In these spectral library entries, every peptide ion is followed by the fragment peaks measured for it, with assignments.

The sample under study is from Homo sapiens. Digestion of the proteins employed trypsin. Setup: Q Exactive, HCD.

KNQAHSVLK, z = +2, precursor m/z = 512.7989
(896.496,29) [y8]
(878.485,14) [b8]
(824.416,7)
(782.453,11) [y7]
(765.406,13) [b7]
(725.346,9)
(654.394,12) [y6]
(583.356,9) [y5]
(579.303,6) [b5]
(508.293,6)
(504.288,31) [precursor-NH3++]
(503.799,10) [precursor-H2O++]
(498.954,46)
(493.279,10)
(492.951,7)
(490.625,5)
(489.295,5)
(488.883,10)
(488.606,6)
(483.935,22)
(480.750,18)
(474.272,12)
(470.875,5)
(464.772,7)
(462.243,6)
(448.751,20) [y8++]
(447.350,7)
(446.299,10) [y4]
(442.249,12)
(439.746,8) [b8++]
(431.234,6) [b8-NH3++]
(412.715,11)
(394.897,9)
(383.204,24) [b7++]
(376.898,28)
(374.199,10) [b7-H2O++]
(369.206,10)
(363.180,5)
(333.670,10) [b6++]
(324.666,5) [b6-H2O++]
(298.922,14)
(287.220,6)
(260.197,26) [y2]
(243.109,5)
(226.119,7) [b2-NH3]
(217.107,23)
(199.144,15)
(175.120,6)
(171.150,15)
(158.965,5)
(149.023,5)
(147.113,50) [y1]
(147.065,21)
(130.087,20) [y1-NH3]
(129.103,100) [y1-H2O]
(129.055,14)
(122.082,49)
(110.072,17) [imm H]
(101.108,16) [a1]
(86.097,11) [imm L/I]
(85.102,18)
(84.081,91) [imm K-NH3]
(72.082,17) [imm V]
(71.086,16)
Confidence: high